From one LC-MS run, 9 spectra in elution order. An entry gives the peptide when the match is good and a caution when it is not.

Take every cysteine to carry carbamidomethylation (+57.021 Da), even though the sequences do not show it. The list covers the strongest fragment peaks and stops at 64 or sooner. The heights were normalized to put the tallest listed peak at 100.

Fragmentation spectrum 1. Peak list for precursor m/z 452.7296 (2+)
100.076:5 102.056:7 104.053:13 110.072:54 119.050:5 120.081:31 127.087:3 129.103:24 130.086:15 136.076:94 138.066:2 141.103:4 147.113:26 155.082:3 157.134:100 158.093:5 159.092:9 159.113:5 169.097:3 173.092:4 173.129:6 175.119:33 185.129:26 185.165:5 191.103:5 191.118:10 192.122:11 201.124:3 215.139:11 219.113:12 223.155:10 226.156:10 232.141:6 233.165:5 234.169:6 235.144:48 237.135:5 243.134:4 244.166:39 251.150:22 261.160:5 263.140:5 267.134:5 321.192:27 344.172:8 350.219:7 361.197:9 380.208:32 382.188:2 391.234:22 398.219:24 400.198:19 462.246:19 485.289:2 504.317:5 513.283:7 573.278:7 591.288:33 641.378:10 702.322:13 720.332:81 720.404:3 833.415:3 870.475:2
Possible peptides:
- ALEETWR [99%]
Mods: none
Calculated monoisotopic mass: 903.4450 Da
Bonds covered: 6 of 6
Peptide ends: one end was not made by the enzyme
Annotation: imm(E) at 102.056, a2 at 157.134, y1-NH3 at 158.093, imm(W) at 159.092, y1 at 175.119, b2 at 185.129, y2-NH3 at 344.172, y2 at 361.197, y3 at 462.246, y4-H2O at 573.278, y4 at 591.288, y5-H2O at 702.322, y5 at 720.332, y6 at 833.415

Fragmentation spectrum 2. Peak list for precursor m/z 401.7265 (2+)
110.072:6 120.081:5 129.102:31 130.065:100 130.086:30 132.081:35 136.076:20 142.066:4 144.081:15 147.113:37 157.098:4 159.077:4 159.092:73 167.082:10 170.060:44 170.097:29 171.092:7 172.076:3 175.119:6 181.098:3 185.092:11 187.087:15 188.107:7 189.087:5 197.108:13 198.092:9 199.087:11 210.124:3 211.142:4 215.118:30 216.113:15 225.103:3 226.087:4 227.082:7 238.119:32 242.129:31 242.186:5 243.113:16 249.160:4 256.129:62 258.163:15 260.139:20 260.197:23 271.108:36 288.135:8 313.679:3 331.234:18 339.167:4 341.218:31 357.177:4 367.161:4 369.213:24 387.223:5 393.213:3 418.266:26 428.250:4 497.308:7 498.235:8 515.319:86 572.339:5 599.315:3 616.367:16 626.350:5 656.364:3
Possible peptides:
- WTPSALK [99%]
Mods: none
Calculated monoisotopic mass: 801.4385 Da
Bonds covered: 6 of 6
Peptide ends: one end was not made by the enzyme
Annotation: y1-H2O at 129.102, y1-NH3 at 130.086, y1 at 147.113, imm(W) at 159.092, internal PSA-H2O at 238.119, y2-H2O at 242.186, y5-H2O²⁺ at 249.160, internal PSA at 256.129, y5²⁺ at 258.163, a2 at 260.139, y2 at 260.197, b2 at 288.135, y3 at 331.234, internal TPSA at 357.177, internal PSAL at 369.213, precursor-NH3²⁺ at 393.213, y4 at 418.266, y5-H2O at 497.308, y5 at 515.319, y6 at 616.367

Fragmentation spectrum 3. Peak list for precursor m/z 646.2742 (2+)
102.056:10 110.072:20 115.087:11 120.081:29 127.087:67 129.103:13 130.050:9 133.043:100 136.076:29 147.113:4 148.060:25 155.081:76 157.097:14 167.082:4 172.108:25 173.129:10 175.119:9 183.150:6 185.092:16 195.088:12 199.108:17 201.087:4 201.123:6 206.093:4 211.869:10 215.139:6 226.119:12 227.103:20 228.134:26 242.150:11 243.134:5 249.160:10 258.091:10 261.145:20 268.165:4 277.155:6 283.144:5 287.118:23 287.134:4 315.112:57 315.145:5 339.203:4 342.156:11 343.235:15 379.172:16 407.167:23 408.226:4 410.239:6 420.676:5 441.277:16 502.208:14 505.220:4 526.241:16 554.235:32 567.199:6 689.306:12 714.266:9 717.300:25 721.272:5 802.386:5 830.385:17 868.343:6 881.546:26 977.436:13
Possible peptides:
- GPCPDGHFYLE [99%]
Mods: only the fixed ones
Calculated monoisotopic mass: 1290.5339 Da
Bonds covered: 6 of 10
Peptide ends: one end was not made by the enzyme
Annotation: imm(E) at 102.056, imm(H) at 110.072, imm(F) at 120.081, a2 at 127.087, y1-H2O at 130.050, imm(C(cam)) at 133.043, imm(Y) at 136.076, y1 at 148.060, b2 at 155.081, y2-H2O at 243.134, y2 at 261.145, a3 at 287.118, b3 at 315.112, internal GHF at 342.156, internal PDGH at 407.167, internal GHFY at 505.220, internal PDGHF at 554.235, internal PDGHFY at 717.300, b7 at 721.272, b8 at 868.343, y8 at 977.436

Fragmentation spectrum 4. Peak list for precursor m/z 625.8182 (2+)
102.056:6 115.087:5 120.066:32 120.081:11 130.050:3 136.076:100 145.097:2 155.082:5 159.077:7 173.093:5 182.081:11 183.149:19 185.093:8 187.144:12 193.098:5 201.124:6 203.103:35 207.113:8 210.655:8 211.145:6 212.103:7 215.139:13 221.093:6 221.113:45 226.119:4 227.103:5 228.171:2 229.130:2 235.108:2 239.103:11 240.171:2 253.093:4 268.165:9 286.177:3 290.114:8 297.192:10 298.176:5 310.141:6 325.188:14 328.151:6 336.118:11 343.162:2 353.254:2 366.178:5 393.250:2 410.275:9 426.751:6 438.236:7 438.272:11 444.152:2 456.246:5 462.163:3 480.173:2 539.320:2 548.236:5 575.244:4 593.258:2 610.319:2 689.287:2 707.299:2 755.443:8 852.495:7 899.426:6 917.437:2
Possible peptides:
- GSYGDLGGPIITT [99%]
Mods: none
Calculated monoisotopic mass: 1249.6190 Da
Bonds covered: 6 of 12
Peptide ends: one end was not made by the enzyme
Annotation: y1-H2O at 102.056, y1 at 120.066, imm(Y) at 136.076, internal GP at 155.082, internal PI-CO at 183.149, internal IT-CO at 187.144, internal YG-CO at 193.098, y2-H2O at 203.103, internal PI at 211.145, internal GGP at 212.103, internal IT at 215.139, internal YG at 221.093, y2 at 221.113, internal GPI at 268.165, b3-H2O at 290.114, internal LGGP at 325.188, internal YGD at 336.118, internal GDLG at 343.162, b5-H2O at 462.163, b5 at 480.173, b6-H2O at 575.244, b6 at 593.258, b8-H2O at 689.287, b8 at 707.299, b10-H2O at 899.426, b10 at 917.437

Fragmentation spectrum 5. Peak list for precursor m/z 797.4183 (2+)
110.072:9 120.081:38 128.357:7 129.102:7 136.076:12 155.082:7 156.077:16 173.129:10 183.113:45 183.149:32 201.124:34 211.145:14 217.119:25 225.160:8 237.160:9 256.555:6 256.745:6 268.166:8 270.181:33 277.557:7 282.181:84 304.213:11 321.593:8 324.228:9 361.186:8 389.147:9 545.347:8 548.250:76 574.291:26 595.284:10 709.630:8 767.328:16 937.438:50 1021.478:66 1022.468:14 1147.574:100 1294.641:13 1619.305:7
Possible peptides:
- VTVFPIGIGDRYDAA [90%]
Mods: none
Calculated monoisotopic mass: 1592.8199 Da
Bonds covered: 6 of 14
Peptide ends: one end was not made by the enzyme
Annotation: imm(F) at 120.081, imm(Y) at 136.076, a2 at 173.129, b2-H2O at 183.113, internal PI-CO at 183.149, b2 at 201.124, internal PI at 211.145, internal PIG at 268.166, b3-H2O at 282.181, y11²⁺ at 574.291, y5 at 595.284, y7 at 767.328, y9 at 937.438, y11 at 1147.574, y12 at 1294.641

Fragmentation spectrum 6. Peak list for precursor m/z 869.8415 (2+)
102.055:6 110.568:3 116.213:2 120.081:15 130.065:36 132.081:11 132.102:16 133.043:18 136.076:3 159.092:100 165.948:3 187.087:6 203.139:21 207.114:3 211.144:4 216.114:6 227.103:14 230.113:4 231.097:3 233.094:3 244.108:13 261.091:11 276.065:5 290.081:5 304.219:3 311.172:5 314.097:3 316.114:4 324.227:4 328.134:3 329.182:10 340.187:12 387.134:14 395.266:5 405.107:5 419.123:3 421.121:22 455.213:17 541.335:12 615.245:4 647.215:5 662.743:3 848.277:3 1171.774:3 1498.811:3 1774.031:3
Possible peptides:
- MECPEIDCEEGWAL [80%]
Annotation: imm(E) at 102.055, y1 at 132.102, imm(C(cam)) at 133.043, imm(W) at 159.092, y2 at 203.139, a2 at 233.094, b2 at 261.091, internal EEG at 316.114, internal PEI at 340.187, internal ECP at 387.134, internal DCE at 405.107, internal CEE at 419.123, b3 at 421.121, internal PEID at 455.213, internal PEIDC at 615.245, b5 at 647.215

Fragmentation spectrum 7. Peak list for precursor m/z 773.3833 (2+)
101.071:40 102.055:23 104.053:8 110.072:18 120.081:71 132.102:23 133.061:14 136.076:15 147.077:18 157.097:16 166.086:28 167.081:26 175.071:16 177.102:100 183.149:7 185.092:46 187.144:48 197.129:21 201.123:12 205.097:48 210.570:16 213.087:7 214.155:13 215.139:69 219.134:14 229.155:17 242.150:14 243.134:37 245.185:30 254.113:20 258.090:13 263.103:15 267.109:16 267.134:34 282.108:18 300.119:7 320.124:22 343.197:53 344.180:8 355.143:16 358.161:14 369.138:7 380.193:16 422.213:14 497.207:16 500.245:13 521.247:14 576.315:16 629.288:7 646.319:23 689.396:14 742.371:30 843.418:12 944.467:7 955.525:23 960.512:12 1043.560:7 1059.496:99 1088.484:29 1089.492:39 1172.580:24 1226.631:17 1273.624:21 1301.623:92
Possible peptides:
- GFDPSSPVLHELTF [75%]
Annotation: imm(E) at 102.055, imm(H) at 110.072, imm(F) at 120.081, y1 at 166.086, a2 at 177.102, b2 at 205.097, y2 at 267.134, internal DPS-H2O at 282.108, internal DPS at 300.119, b3 at 320.124, internal ELT at 344.180, internal LHE at 380.193, internal PVLHE at 576.315, y5 at 646.319, internal PVLHEL at 689.396, y8 at 955.525, y11 at 1226.631

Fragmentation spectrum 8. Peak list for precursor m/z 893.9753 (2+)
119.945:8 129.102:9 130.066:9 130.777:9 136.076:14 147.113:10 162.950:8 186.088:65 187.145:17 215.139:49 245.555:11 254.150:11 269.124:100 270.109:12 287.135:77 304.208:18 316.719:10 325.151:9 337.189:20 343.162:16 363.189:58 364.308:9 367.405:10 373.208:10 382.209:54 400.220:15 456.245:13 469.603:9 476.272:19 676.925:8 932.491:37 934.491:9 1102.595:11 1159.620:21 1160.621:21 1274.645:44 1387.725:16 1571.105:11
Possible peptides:
- GQTLIDGGILDDIISEK [99%]
Mods: none
Calculated monoisotopic mass: 1785.9360 Da
Bonds covered: 10 of 16
Peptide ends: one end was not made by the enzyme
Annotation: y1-H2O at 129.102, y1 at 147.113, b2 at 186.088, internal TL-CO at 187.145, internal TL at 215.139, b3-H2O at 269.124, b3-NH3 at 270.109, b3 at 287.135, internal IDGG at 343.162, y3 at 363.189, b4-H2O at 382.209, b4 at 400.220, y4 at 476.272, y8 at 932.491, y10 at 1102.595, y11 at 1159.620, y11+i at 1160.621, y12 at 1274.645, y13 at 1387.725

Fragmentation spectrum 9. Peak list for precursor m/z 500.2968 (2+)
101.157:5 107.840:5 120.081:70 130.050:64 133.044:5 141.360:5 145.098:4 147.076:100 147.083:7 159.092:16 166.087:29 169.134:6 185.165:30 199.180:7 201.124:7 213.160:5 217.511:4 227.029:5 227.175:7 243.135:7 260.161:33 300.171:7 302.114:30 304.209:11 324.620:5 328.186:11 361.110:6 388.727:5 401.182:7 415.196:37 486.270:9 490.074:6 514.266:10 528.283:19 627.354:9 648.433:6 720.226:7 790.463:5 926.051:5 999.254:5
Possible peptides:
- LVDWIILQ [99%]
Mods: none
Calculated monoisotopic mass: 998.5801 Da
Bonds covered: 6 of 7
Peptide ends: one end was not made by the enzyme
Annotation: y1-NH3 at 130.050, y1 at 147.076, imm(W) at 159.092, a2 at 185.165, internal II-CO at 199.180, b2 at 213.160, internal II at 227.175, y2-NH3 at 243.135, y2 at 260.161, internal WI at 300.171, internal DW at 302.114, b3 at 328.186, internal VDW at 401.182, internal DWI at 415.196, a4 at 486.270, b4 at 514.266, internal DWII at 528.283, b5 at 627.354

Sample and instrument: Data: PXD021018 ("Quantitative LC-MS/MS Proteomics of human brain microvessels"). The sample was taken from Homo sapiens. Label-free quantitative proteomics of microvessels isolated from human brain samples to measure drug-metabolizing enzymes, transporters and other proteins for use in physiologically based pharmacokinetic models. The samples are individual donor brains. Conditions of this sample: material: brain microvessels; extract: tryptic peptides (FASP). Enzyme: trypsin. Measured on Q Exactive HF (HCD).